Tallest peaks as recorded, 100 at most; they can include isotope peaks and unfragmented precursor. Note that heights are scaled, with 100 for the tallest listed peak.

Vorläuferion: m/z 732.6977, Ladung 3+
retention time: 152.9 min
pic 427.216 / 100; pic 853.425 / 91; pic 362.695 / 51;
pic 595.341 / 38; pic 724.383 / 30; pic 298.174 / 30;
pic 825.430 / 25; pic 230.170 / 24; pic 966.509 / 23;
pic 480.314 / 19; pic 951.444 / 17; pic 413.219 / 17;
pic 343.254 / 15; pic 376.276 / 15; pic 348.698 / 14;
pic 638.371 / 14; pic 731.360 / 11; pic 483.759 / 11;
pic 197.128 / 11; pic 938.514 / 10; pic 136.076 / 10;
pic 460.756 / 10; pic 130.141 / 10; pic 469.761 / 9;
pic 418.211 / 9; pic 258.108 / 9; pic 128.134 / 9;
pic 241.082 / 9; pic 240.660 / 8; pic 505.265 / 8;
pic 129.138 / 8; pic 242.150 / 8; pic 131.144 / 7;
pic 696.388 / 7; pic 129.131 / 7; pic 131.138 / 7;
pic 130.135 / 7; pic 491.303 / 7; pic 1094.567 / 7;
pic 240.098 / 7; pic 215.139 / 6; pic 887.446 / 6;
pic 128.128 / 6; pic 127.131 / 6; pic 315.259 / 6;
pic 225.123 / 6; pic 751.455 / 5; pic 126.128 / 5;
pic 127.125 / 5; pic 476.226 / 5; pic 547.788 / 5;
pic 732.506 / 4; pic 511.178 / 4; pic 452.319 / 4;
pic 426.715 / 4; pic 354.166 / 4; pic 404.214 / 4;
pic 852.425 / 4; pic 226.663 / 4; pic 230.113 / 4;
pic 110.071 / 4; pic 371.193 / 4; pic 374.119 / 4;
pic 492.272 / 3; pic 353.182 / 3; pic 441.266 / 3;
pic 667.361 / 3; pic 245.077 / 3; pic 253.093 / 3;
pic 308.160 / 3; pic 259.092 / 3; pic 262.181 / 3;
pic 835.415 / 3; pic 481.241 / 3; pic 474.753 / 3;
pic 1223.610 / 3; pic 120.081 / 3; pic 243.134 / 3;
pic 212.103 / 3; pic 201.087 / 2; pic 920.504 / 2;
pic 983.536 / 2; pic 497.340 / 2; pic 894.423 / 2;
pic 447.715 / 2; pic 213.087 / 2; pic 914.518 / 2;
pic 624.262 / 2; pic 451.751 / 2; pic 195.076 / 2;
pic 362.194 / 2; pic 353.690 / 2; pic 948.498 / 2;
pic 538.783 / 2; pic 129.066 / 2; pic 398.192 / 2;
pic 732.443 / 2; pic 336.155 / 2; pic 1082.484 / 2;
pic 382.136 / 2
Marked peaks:
imm F 120.081
tag reporter 126.128
tag reporter 127.125
tag reporter 127.131
tag reporter 128.128
tag reporter 128.134
tag reporter 129.131
tag reporter 129.138
tag reporter 130.135
tag reporter 130.141
tag reporter 131.138
tag reporter 131.144
imm Y 136.076
whole tag 230.170
y1 376.276
b3-CH4SO 441.266
y2 491.303
b3 505.265
y3 638.371
b5-CH4SO 667.361
y4 751.455
b7-CH4SO 887.446
b6 894.423
y5 914.518
b7 951.444
b8 1082.484
Ranking:
- (tmt)-M(ox)GAPEYGMAEYLFDK(tmt): fairly confident, 90%
Mods: a TMT 6/10/11-plex tag on the N-terminus, oxidation on M1 and a TMT 6/10/11-plex tag on K15 | Intensity explained: 21% | Backbone bonds with an ion: 9 of 14

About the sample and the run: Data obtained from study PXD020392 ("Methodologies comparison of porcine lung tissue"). Sample species: Sus scrofa domesticus. Conditions of this sample: material: lung tissue; tmt mix: control and hydrogen sulfide inhalation lung samples; fraction: fraction 4. The sample was digested using trypsin. Note that the data were acquired on Orbitrap Fusion Lumos with HCD fragmentation.